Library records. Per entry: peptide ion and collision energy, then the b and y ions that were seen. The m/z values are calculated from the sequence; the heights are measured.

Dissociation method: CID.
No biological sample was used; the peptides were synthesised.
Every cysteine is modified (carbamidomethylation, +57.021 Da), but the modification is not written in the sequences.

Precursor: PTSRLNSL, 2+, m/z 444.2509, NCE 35
132.10 5 y1
199.11 22 b2
219.13 22 y2
286.14 2 b3
333.18 5 y3
335.19 33 b6^2+
378.70 52 b7^2+
395.72 2 y7^2+
555.32 14 b5
602.36 5 y5
669.37 40 b6
689.39 100 y6
756.40 19 b7
790.44 53 y7

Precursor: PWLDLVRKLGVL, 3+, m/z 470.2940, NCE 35
284.14 14 b2
392.77 4 y7^2+
397.22 3 b3
440.76 3 b7^2+
449.32 51 y8^2+
504.80 1 b8^2+
506.83 6 y9^2+
512.25 12 b4
561.35 3 b9^2+
563.37 100 y10^2+
589.86 3 b10^2+
625.33 6 b5
639.39 10 b11^2+
656.41 93 y11^2+

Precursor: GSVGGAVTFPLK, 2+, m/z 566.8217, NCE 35
244.13 7 b3
260.20 3 y2
301.15 4 b4
357.25 63 y3
358.17 14 b5
388.24 2 y7^2+
416.75 2 y8^2+
429.21 16 b6
445.26 2 y9^2+
494.79 4 y10^2+
504.32 52 y4
528.28 23 b7
538.31 19 y11^2+
605.37 100 y5
629.33 16 b8
704.43 88 y6
775.47 35 y7
776.39 34 b9
832.49 33 y8
873.45 2 b10
889.51 29 y9
986.53 11 b11

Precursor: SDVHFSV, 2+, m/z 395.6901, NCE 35
118.09 13 y1
203.07 37 b2
205.12 10 y2
294.66 2 y5^2+
302.13 3 b3
337.15 24 b6^2+
352.19 11 y3
439.19 14 b4
489.25 12 y4
586.26 12 b5
588.31 100 y5
673.29 93 b6
703.34 6 y6

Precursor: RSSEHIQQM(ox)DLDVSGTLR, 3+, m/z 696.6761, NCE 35
244.14 3 b2
288.20 5 y2
299.14 13 b5^2+
331.17 3 b3
355.68 10 b6^2+
374.20 3 y7^2+
389.25 3 y3
419.71 35 b7^2+
430.75 3 y8^2+
446.27 18 y4
460.22 18 b4
483.74 42 b8^2+
488.26 3 y9^2+
533.30 57 y5
557.26 28 b9^2+
561.78 7 y10^2+
597.27 60 b5
614.77 63 b10^2+
625.81 20 y11^2+
632.37 70 y6
671.31 48 b11^2+
689.84 2 y12^2+
710.36 57 b6
728.83 100 b12^2+
746.38 17 y13^2+
747.40 77 y7
778.36 38 b13^2+
814.91 13 y14^2+
821.88 13 b14^2+
838.42 38 b7
850.39 3 b15^2+
860.48 38 y8
879.43 17 y15^2+
900.91 7 b16^2+
922.94 8 y16^2+
957.45 12 b17^2+
966.48 8 b8
975.51 38 y9
1122.55 20 y10
1250.60 15 y11
1378.66 5 y12

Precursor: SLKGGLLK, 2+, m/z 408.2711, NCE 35
147.11 25 y1
201.12 25 b2
215.65 3 y4^2+
244.17 3 y5^2+
260.20 7 y2
308.21 55 y6^2+
329.22 2 b3
364.76 18 y7^2+
373.28 16 y3
386.24 8 b4
430.30 12 y4
443.26 5 b5
487.32 69 y5
556.35 16 b6
615.42 100 y6
669.43 39 b7
728.50 3 y7

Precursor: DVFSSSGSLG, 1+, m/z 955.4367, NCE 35
420.21 3 y5
449.20 2 b4
507.24 5 y6
594.27 8 y7
623.27 6 b6
680.29 15 b7
741.34 13 y8
767.32 42 b8
880.40 100 b9